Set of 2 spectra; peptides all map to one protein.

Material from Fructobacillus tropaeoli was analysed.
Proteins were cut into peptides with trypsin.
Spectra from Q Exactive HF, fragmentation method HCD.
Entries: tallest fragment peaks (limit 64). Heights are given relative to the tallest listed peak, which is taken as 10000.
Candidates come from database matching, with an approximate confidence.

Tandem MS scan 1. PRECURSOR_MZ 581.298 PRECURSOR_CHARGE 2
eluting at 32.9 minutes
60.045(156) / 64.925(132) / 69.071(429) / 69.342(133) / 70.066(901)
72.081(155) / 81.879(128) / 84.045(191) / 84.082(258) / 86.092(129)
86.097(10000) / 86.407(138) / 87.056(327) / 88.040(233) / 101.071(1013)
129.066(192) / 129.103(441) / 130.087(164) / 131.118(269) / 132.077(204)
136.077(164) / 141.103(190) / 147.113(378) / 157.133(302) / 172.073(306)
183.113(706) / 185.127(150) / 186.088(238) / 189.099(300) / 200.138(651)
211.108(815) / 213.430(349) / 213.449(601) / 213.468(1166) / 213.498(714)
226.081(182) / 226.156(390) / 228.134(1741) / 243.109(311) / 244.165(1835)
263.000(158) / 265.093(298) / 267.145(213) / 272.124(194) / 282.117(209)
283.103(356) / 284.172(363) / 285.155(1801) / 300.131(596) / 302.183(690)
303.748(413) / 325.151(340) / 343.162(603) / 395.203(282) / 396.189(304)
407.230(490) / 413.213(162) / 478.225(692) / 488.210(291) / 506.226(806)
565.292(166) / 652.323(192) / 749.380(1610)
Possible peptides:
- INGQPSSAYPK (confident)
Explained peaks: 60.045 (imm(S)) | 70.066 (imm(P)) | 84.045 (imm(Q-NH3)) | 84.082 (imm(K-NH3)) | 86.097 (imm(L/I)) | 87.056 (imm(N)) | 101.071 (imm(Q)) | 129.103 (y1-H2O+) | 130.087 (y1-NH3+) | 136.077 (imm(Y)) | 147.113 (y1+) | 172.073 (int. NG) | 186.088 (int. GQ) | 200.138 (a2+) | 211.108 (b2-NH3+) | 226.156 (y2-H2O+) | 228.134 (b2+) | 244.165 (y2+) | 267.145 (b3-H2O+) | 272.124 (int. PSS) | 285.155 (b3+) | 300.131 (int. NGQ) | 343.162 (int. PSSA) | 395.203 (b4-H2O+) | 396.189 (b4-NH3+) | 407.230 (y3+) | 413.213 (b4+) | 506.226 (int. PSSAY) | 565.292 (y5+) | 652.323 (y6+) | 749.380 (y7+)

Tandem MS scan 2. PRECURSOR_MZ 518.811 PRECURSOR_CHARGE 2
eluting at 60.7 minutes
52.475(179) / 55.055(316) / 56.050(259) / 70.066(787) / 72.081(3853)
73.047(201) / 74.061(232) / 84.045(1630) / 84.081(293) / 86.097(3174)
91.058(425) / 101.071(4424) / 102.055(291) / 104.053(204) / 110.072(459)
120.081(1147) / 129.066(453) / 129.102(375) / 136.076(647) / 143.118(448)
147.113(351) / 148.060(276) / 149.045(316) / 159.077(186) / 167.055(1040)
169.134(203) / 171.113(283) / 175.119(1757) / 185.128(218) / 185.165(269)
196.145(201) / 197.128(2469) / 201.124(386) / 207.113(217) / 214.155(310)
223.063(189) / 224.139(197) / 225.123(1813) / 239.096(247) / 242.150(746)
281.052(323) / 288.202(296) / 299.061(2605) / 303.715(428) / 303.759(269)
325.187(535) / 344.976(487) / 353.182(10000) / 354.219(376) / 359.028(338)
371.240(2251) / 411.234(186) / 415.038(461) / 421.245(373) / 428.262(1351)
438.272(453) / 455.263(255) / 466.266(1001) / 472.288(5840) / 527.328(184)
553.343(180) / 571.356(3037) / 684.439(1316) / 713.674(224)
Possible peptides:
- [-17.0265]-QLQLVTPVR (confident)
Explained peaks: 70.066 (imm(P)) | 72.081 (imm(V)) | 74.061 (imm(T)) | 84.045 (a1+) | 86.097 (imm(L/I)) | 101.071 (imm(Q)) | 175.119 (y1+) | 197.128 (a2+) | 201.124 (int. VT) | 207.113 (b2-H2O+) | 214.155 (int. LQ-CO) | 225.123 (b2+) | 242.150 (int. LQ) | 325.187 (a3+) | 353.182 (b3+) | 371.240 (y3+) | 438.272 (a4+) | 455.263 (y4-NH3+) | 466.266 (b4+) | 472.288 (y4+) | 553.343 (y5-H2O+) | 571.356 (y5+) | 684.439 (y6+)

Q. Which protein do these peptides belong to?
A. Beta sliding clamp (dnaN, A0A3F3HG34).

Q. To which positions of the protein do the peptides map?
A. INGQPSSAYPK (113-123), QLQLVTPVR (367-375).

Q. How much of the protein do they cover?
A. They cover 20 of 377 residues (5%).